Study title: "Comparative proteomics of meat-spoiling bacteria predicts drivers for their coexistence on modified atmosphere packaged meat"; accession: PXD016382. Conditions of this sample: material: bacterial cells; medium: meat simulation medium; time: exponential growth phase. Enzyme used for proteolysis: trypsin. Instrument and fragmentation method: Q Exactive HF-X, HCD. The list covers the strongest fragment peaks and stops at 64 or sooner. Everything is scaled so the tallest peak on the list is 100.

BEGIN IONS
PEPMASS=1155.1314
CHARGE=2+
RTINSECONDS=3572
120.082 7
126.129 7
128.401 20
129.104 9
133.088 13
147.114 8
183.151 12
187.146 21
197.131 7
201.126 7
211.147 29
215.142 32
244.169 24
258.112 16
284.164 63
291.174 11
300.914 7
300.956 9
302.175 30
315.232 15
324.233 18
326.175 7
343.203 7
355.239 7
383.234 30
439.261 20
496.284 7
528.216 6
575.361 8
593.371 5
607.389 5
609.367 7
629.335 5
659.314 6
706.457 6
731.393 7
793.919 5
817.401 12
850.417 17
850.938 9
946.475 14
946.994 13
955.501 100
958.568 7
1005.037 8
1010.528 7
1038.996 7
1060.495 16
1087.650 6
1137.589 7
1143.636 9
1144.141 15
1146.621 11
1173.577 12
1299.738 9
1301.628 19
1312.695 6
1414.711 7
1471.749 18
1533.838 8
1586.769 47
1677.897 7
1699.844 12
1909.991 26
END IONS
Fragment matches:
  129.104 y1-H2O
  147.114 y1
  187.146 a2
  197.131 b2-H2O
  215.142 b2
  244.169 y2
  284.164 b3-H2O
  302.175 b3
  324.233 internal PLL
  355.239 internal IQL
  383.234 b4-H2O
  593.371 b6-H2O
  629.335 y5
  706.457 b7-H2O
  817.401 y7
  1060.495 y9
  1146.621 precursor-NH3 2+
  1173.577 y10
  1301.628 y11
  1414.711 y12
  1471.749 y13
Peptide call: TLSVPLLNGIQLNEGMQEQPK
How sure: 99%
Close rivals: n/a
Theoretical neutral mass: 2308.2097 Da; Share of listed intensity explained: 39%; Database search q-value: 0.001; Protein: Metallophosphoesterase (RAK27_08345, A0AAW9JPU3); Location: 165-185; Protein's organism: Carnobacterium maltaromaticum; Neutral mass: 2308.248 Da; Stretches of unproven order: T1-L2, V4-N8, N13-E14, G15-M16, Q17-Q19